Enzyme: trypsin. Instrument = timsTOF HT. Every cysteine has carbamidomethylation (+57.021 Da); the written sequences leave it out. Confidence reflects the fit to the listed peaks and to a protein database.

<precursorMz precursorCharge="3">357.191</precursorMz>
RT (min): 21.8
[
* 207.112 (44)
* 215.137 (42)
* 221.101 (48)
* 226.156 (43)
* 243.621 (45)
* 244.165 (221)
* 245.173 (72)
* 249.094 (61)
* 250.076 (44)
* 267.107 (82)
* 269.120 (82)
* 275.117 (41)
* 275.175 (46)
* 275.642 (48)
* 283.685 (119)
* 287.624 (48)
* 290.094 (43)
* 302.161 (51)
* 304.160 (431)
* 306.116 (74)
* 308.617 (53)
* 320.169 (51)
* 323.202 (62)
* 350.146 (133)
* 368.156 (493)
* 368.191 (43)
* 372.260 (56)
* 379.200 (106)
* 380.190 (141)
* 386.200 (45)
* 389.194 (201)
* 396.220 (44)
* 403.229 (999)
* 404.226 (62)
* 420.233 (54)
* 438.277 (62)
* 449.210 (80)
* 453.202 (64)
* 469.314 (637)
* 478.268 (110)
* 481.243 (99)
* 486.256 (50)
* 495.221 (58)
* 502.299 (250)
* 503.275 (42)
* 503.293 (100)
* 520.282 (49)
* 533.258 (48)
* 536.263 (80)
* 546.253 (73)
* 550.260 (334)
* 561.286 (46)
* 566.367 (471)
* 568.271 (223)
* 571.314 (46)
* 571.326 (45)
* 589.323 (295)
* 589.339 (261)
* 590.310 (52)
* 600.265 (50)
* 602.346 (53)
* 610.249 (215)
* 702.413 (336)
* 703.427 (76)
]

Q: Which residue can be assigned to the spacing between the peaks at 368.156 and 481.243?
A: Delta = 113.087; match: leucine or isoleucine (L/I) (residue mass 113.084).

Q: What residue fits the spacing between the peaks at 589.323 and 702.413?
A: The step is 113.090; leucine or isoleucine (L/I) has residue mass 113.084 and matches it.

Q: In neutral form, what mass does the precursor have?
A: The neutral mass is 1068.551 Da, from (m/z − 1.00728) × 3.

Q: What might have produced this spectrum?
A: TEHISVVER
Estimated probability: 0.99
Lower-ranked matches: n/a

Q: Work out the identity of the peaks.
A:
403.229 → y3
368.156 → b3
304.160 → y2
702.413 → y6
550.260 → b5-H2O
589.323 → y5
502.299 → y4
568.271 → b5
380.190 → int EHI
350.146 → b3-H2O
481.243 → b4
267.107 → int EH
420.233 → y7^2+
386.200 → y3-NH3
571.326 → y5-H2O

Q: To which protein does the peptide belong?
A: 30S ribosomal protein S7 (NEF87_001569, A0ABY6HS41), residues 95 to 103.